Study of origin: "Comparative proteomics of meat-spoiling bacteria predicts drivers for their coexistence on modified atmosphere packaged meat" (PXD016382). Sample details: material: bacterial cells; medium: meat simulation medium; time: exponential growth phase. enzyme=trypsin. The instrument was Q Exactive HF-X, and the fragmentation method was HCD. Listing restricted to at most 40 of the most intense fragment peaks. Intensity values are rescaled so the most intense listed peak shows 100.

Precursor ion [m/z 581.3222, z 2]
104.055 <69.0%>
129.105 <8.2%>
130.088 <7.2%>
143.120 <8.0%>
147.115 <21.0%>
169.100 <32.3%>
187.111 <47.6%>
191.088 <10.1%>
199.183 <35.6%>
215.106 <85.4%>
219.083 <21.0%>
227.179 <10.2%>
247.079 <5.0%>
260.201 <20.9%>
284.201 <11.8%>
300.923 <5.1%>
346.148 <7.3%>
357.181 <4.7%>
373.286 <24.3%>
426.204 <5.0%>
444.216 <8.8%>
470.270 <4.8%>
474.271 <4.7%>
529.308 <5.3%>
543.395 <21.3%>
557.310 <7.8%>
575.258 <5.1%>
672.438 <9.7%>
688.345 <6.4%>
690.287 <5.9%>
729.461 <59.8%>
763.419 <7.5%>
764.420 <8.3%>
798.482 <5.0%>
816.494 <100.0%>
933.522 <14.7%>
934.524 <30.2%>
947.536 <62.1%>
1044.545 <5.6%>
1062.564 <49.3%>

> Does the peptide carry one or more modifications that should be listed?
No, none.

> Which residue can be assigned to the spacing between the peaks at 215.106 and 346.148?
Between the peaks lies a gap of 131.042, matching methionine (M), for which the residue mass is 131.040.

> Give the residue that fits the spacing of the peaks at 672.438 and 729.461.
Observed difference: 57.023. Matching residue: glycine (G). Residue mass: 57.021.

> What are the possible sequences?
VDMSGEGIILK (very strong)

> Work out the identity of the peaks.
104.055 imm(M), 129.105 y1-H2O, 130.088 y1-NH3, 147.115 y1, 187.111 a2, 191.088 int. MS-CO, 199.183 int. II-CO, 215.106 b2, 219.083 int. MS, 227.179 int. II, 247.079 int. DM, 260.201 y2, 284.201 int. GII, 346.148 b3, 357.181 int. GEGI, 373.286 y3, 474.271 y9 2+, 543.395 y5, 672.438 y6, 729.461 y7, 798.482 y8-H2O, 816.494 y8, 947.536 y9, 1044.545 y10-H2O, 1062.564 y10

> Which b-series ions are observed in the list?
b2 and b3.

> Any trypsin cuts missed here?
None.